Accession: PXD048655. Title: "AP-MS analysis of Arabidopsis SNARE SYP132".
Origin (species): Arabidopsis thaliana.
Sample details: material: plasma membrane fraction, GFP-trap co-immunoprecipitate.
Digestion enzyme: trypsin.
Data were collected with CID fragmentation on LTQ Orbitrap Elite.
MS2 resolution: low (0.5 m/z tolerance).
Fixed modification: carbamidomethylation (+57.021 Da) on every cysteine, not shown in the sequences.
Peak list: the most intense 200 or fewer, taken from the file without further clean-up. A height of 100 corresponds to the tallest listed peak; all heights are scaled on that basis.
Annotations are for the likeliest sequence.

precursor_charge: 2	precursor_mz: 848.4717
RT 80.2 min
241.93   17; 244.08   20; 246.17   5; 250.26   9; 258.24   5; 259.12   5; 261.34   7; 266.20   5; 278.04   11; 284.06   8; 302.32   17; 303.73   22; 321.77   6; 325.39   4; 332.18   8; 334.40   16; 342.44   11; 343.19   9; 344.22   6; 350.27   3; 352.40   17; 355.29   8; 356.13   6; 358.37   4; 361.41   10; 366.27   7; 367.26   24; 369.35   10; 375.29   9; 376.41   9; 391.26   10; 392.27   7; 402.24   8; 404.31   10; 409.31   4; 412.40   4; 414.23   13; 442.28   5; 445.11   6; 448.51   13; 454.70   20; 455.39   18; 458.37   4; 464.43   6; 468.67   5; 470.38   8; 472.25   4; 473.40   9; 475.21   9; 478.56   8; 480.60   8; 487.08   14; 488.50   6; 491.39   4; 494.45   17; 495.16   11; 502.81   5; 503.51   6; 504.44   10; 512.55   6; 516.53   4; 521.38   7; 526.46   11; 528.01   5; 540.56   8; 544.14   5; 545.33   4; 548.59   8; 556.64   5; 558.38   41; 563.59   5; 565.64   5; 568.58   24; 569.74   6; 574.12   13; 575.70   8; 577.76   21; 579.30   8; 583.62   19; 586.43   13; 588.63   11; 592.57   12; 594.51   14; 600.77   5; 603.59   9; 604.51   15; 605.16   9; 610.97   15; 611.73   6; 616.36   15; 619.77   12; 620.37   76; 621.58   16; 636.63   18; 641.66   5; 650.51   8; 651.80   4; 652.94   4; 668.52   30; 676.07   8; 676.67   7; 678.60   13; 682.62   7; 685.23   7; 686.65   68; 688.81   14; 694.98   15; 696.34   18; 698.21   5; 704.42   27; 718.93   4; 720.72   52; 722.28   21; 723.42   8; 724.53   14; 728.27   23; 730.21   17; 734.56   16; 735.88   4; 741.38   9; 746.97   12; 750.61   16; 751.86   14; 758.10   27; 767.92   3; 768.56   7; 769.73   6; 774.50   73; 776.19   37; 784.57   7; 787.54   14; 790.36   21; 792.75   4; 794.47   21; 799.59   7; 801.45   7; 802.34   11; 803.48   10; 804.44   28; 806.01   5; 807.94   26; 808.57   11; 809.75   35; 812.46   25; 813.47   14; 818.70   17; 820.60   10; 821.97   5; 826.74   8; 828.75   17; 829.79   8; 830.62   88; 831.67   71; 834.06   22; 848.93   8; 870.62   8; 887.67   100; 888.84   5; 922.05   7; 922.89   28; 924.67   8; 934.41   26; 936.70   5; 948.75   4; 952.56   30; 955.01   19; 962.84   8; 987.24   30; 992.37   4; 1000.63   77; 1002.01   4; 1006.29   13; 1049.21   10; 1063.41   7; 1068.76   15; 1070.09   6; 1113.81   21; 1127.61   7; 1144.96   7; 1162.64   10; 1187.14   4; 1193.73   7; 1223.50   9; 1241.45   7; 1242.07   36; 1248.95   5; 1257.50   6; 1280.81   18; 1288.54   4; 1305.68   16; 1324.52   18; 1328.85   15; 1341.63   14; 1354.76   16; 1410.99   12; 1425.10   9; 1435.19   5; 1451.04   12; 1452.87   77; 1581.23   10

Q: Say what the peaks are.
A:
y3	391.26
y4	448.51
y6	774.50
y7	887.67
y8	1000.63
y9	1113.81
y10	1242.07
y11	1354.76
b3	342.44
b4	455.39
b5	583.62
b7	809.75
b8	922.89
b10	1248.95
b12	1452.87
y5-NH3	594.51
b5-H2O	565.64
b6-H2O	678.60
b9-NH3	1068.76
y7 iso1	888.84

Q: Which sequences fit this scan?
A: IDLIQIIIYM(diox)GFPK (highly likely)

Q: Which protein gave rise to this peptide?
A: Small ribosomal subunit protein uS3c (rps3, P56798), residues 69 to 82.

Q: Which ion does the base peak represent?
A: m/z 887.67 is assigned as y7, that is, the last 7 residues (IYMGFPK), charge 1+.

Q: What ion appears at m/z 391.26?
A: The signal at m/z 391.26 corresponds to y3, namely the last 3 residues (FPK), charge 1+.

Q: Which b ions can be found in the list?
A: b3, b4, b5, b7, b8, b10 and b12.